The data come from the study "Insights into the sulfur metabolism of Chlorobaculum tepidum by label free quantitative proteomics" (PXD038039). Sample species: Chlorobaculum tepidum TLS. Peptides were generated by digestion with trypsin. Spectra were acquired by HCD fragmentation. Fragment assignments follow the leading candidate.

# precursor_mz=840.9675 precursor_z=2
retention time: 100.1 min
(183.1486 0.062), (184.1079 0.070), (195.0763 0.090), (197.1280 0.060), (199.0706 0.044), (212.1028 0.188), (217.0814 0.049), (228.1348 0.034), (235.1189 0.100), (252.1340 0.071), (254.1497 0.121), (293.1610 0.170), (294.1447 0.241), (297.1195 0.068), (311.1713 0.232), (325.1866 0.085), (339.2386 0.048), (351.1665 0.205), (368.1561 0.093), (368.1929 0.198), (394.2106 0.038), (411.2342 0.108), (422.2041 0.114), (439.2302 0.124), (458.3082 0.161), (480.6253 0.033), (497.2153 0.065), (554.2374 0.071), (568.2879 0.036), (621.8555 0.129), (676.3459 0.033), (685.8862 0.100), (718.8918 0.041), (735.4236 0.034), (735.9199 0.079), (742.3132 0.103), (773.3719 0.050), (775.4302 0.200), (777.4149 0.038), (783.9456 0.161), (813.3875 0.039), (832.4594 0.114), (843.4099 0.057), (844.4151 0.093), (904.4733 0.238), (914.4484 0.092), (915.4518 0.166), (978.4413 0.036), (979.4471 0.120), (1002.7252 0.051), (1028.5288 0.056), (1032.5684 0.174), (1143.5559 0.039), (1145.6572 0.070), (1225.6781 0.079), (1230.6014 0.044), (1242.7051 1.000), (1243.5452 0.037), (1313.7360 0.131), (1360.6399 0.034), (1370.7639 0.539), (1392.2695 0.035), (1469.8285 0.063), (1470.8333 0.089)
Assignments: 458.3082 (y4), 775.4302 (y7), 904.4733 (y8), 1032.5684 (y9), 1145.6572 (y10), 1242.7051 (y11), 621.8555 (y11++), 1313.7360 (y12), 1370.7639 (y13), 685.8862 (y13++), 1469.8285 (y14), 735.4236 (y14++), 783.9456 (y15++), 212.1028 (b2), 311.1713 (b3), 368.1929 (b4), 439.2302 (b5), 1225.6781 (y11-NH3), 195.0763 (b2-NH3), 293.1610 (b3-H2O), 294.1447 (b3-NH3), 351.1665 (b4-NH3), 422.2041 (b5-NH3), 184.1079 (a2), 411.2342 (a5), 832.4594 (precursor-NH3++), 197.1280 (int. PV), 199.0706 (int. ES-H2O), 217.0814 (int. ES), 228.1348 (int. VGA), 254.1497 (int. PVG), 325.1866 (int. PVGA), 339.2386 (int. PLK), 1470.8333 (y14 13C)
Sequence: NPVGAPLKESTEGIIR
Conf.: 0.99
Modifications: none
Molecular formula: C73H125N21O24
Error: -0.1 ppm
Cleavages seen: 10 of 15
Species: Chlorobaculum tepidum
Order not fixed by the main ion series: S10-E12, G13-R16